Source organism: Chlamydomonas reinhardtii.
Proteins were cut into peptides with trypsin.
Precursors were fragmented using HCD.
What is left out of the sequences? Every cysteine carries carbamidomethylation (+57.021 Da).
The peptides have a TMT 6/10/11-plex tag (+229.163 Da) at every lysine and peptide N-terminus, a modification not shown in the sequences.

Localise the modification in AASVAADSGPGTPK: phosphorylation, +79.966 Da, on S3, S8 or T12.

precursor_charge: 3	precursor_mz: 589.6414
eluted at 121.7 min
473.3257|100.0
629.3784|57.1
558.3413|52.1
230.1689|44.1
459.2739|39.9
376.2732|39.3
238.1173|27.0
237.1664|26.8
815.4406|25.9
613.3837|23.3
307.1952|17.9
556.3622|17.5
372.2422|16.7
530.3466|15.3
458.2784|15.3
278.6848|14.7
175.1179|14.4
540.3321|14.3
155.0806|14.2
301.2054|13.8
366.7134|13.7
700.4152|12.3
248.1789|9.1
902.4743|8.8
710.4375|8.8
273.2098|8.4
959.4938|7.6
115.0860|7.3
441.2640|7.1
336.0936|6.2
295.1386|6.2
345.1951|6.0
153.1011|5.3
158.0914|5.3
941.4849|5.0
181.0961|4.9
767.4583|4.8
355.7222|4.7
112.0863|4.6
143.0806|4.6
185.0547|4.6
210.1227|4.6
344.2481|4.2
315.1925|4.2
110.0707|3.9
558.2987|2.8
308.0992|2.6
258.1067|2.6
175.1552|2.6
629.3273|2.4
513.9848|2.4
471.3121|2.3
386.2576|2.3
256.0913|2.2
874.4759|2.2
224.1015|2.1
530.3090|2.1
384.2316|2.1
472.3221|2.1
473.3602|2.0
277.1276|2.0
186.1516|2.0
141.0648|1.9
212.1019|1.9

ion(s): b8 at 902.4743 and b9 at 959.4938 | fits: T12 | does not fit: S8. With the modification on T12 there is a fit to b3 at 459.2739, b4 at 558.3413 and b5 at 629.3784; with it on S3 there is not. AASVAADSGPGT[Phospho]PK, with T12 as the site.

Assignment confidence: 0.99
Fragment assignments:
473.3257  y2
629.3784  b5
558.3413  b4
230.1689  intact tag
459.2739  b3
376.2732  y1
237.1664  y2^2
815.4406  b7
613.3837  y4-H3PO4
307.1952  y4-H3PO4^2
556.3622  y3-H3PO4
372.2422  b2
530.3466  a4
278.6848  y3-H3PO4^2
540.3321  b4-H2O
155.0806  int. GP
301.2054  b1
700.4152  b6
902.4743  b8
710.4375  y5-H3PO4
273.2098  a1
959.4938  b9
115.0860  int. AA-CO
441.2640  b3-H2O
336.0936  int. PGT[Phospho]
941.4849  b9-H2O
767.4583  y6-H3PO4
355.7222  y5-H3PO4^2
143.0806  int. AA
344.2481  a2
258.1067  int. AAD
874.4759  a8
384.2316  y6-H3PO4^2
212.1019  int. GPG